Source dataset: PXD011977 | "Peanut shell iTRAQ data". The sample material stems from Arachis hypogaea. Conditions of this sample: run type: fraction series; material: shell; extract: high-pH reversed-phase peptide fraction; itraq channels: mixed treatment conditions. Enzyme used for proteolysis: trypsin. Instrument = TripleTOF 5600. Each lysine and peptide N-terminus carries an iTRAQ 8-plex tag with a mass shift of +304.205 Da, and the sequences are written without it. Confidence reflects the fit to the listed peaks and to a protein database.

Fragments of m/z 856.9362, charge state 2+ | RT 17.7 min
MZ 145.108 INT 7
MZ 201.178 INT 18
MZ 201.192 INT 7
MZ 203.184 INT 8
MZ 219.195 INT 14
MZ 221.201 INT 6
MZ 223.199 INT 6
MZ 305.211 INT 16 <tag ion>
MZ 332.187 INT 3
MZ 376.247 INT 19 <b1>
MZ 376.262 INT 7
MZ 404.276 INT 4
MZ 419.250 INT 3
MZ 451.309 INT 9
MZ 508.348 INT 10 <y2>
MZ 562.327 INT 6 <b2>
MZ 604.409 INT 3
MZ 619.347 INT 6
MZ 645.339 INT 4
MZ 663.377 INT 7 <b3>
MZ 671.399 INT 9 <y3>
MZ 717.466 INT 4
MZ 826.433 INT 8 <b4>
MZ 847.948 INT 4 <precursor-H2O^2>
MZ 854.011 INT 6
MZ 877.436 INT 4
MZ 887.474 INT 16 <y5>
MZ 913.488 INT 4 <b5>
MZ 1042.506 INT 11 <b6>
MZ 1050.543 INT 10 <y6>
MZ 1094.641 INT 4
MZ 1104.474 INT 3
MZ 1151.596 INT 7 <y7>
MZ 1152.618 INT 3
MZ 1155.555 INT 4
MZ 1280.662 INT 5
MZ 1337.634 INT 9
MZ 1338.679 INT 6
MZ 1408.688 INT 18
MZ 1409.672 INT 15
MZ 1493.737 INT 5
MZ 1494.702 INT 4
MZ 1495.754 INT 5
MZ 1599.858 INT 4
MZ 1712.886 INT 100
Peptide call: AWTYSEYGK 99%
Modifications: only the fixed ones
Calculated monoisotopic mass: 1711.9031 Da
Mass error: -26.4 ppm
Share of listed intensity explained: 29%
Organism: Arachis hypogaea
Neutral mass: 1711.858 Da
Order not shown by the fragments: G8-K9